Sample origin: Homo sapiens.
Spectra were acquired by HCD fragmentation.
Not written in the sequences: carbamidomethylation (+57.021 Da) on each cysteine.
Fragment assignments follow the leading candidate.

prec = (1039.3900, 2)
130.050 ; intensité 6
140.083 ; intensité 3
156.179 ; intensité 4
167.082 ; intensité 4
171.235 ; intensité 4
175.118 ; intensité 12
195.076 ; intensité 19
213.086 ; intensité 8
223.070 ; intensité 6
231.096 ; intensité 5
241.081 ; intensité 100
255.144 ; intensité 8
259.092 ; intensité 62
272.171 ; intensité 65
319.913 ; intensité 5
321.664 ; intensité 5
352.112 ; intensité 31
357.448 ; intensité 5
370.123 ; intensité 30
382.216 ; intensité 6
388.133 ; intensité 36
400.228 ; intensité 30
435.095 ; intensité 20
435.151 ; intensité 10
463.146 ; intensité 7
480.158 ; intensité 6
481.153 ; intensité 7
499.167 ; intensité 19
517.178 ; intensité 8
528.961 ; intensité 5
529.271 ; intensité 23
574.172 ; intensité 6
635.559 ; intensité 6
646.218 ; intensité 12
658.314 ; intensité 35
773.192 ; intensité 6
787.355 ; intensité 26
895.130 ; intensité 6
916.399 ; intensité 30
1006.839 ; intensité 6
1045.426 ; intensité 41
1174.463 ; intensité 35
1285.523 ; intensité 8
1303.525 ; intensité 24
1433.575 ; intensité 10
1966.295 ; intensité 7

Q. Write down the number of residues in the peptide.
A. 16 residues.

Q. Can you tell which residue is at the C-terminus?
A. The residue is arginine (R).

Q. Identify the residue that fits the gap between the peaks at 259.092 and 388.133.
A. The match is glutamate (E): gap 129.041, residue mass 129.043.

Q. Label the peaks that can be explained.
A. 175.118 y1 +R; 272.171 y2 +P; 400.228 y3 +Q; 529.271 y4 +E; 658.314 y5 +E; 787.355 y6 +E; 916.399 y7 +E; 1303.525 y10 +EEE; 259.092 b2 +EE; 388.133 b3 +E; 517.178 b4 +E; 646.218 b5 +E; 255.144 y2-NH3; 382.216 y3-H2O; 1285.523 y10-H2O; 241.081 b2-H2O; 370.123 b3-H2O; 499.167 b4-H2O; 231.096 a2

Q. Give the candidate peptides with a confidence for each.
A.
1. EEEEEEEEEEEEEQPR, 0.99

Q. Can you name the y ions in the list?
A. y1, y2, y3, y4, y5, y6, y7 and y10.

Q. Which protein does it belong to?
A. DDB1- and CUL4-associated factor 8 (DCAF8, Q5TAQ9), residues 100 to 115; it is shared, with other genes numbering 1.

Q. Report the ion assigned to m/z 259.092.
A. m/z 259.092 is due to b2, that is, the first 2 residues (EE), charge 1+.